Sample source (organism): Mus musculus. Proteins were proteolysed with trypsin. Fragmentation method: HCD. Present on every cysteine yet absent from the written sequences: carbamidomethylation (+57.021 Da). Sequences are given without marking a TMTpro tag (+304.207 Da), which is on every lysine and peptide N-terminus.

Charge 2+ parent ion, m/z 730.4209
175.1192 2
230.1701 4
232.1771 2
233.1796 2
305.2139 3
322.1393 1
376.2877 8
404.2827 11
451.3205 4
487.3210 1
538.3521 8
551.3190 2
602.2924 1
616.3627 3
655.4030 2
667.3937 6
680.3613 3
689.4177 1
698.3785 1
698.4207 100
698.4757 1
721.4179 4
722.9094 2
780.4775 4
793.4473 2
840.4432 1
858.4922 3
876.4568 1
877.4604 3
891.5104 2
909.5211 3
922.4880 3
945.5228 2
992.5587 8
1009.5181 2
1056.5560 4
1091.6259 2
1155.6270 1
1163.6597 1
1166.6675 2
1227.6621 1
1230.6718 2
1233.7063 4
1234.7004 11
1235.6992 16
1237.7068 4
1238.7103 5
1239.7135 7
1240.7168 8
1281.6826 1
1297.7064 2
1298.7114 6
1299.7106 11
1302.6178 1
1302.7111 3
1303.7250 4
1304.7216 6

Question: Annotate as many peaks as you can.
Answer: 305.2139: cleaved tag, 376.2877: a1, 404.2827: b1, 451.3205: y1, 487.3210: b2-CH4SO, 538.3521: y2, 551.3190: b2, 616.3627: b3-CH4SO, 667.3937: y3, 680.3613: b3, 698.4207: p-CH4SO²⁺, 721.4179: p-H2O²⁺, 780.4775: y4, 793.4473: b4, 858.4922: b5-CH4SO, 891.5104: y5-H2O, 909.5211: y5, 922.4880: b5, 945.5228: b6-CH4SO, 992.5587: y6-CH4SO, 1009.5181: b6, 1056.5560: y6

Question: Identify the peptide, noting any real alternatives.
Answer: VM[Oxidation]ELESK
Certainty: 99%

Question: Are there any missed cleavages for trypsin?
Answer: None present.

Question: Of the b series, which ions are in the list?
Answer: b1, b2, b3, b4, b5 and b6.

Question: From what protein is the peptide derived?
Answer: Platelet-activating factor acetylhydrolase IB subunit beta (Pafah1b1, P63005), residues 65 to 71.

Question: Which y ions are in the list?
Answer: y1, y2, y3, y4, y5 and y6.